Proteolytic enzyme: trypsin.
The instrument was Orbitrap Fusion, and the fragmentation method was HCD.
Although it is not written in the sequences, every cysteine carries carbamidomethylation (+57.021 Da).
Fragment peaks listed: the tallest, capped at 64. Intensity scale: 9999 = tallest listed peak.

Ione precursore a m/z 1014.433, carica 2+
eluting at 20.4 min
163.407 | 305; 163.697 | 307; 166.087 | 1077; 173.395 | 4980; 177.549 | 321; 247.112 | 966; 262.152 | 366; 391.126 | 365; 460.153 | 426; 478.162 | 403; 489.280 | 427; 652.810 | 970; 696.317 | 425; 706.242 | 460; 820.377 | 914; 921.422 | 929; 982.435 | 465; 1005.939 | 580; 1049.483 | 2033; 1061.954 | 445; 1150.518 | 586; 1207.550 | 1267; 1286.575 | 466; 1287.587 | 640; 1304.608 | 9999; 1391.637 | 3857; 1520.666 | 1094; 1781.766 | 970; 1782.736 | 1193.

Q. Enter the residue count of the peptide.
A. It has 20 residues.

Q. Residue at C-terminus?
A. Arginine, R.

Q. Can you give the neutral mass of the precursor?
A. That works out to 2026.851 Da: (m/z − 1.00728) × 2.

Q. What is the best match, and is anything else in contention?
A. VM(ox)TCESPGTGATNCGAGVSR
Match confidence: 0.99

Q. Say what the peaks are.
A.
b2	247.112
y2	262.152
internal TCE	391.126
internal TCES	478.162
y5	489.280
y14^2+	652.810
y15^2+	696.317
y8	820.377
y9	921.422
p-CH4SO^2+	982.435
y11	1049.483
y12	1150.518
y13	1207.550
y14-NH3	1287.587
y14	1304.608
y15	1391.637
y16	1520.666
y18	1781.766

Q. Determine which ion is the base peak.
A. At m/z 1304.608 the ion is y14, which denotes the last 14 residues (PGTGATNCGAGVSR), charge 1+.

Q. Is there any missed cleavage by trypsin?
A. Missed sites: 0.

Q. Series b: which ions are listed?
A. b2.

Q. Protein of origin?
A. Periplasmic oligopeptide-binding protein (oppA, A0A0D8FXN5), residues 440 to 459.